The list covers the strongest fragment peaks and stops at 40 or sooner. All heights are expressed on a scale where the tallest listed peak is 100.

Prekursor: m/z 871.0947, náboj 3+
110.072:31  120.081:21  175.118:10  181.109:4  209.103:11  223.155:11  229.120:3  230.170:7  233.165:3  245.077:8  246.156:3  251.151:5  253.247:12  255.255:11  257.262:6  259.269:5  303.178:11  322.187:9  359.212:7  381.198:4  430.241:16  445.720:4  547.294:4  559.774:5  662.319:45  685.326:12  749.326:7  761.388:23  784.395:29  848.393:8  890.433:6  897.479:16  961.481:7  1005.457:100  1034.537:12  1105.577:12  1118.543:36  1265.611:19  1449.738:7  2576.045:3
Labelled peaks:
175.118	y1 +R
246.156	y2 +A
359.212	b1 +[+229.1629]-E
547.294	b3 +ST
662.319	b4 +D
761.388	b5 +V
890.433	b6 +E
1005.457	b7 +D
1118.543	b8 +L
1265.611	b9 +F
1449.738	b11 +IA
430.241	y4-CH4SO
749.326	y7-CH4SO
848.393	y8-CH4SO
961.481	y9-CH4SO
181.109	int AH-CO
209.103	int AH
223.155	int HI-CO
229.120	int VE
245.077	int ED
251.151	int HI
322.187	int IAH
110.072	H immonium
120.081	F immonium
230.170	cleaved tag
Shortlist:
#1 [+229.1629]-ESTDVEDLFIAHIVGM[+15.9949]DTM[+15.9949]AR: very high, 99%
Molecular formula: C108[13C]4H180N27[15N]O39S2
Theoretical neutral mass: 2610.2508 Da
Error: +4.4 ppm
Cleavages seen: 11 of 20
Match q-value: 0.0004
Protein match: Xylose isomerase (KIW84_040385, A0A9D4XA28)
Position in protein: 388-408
Taxon: Pisum sativum
Order not shown by the fragments: S2-T3, I10-A11, H12-M19

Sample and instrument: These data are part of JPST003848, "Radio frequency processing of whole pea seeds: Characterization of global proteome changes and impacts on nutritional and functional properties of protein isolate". The origin of the sample is Lathyrus oleraceus subsp. oleraceus. Sample conditions: material: seed protein isolate. The digestion used trypsin. The instrument used was Q Exactive.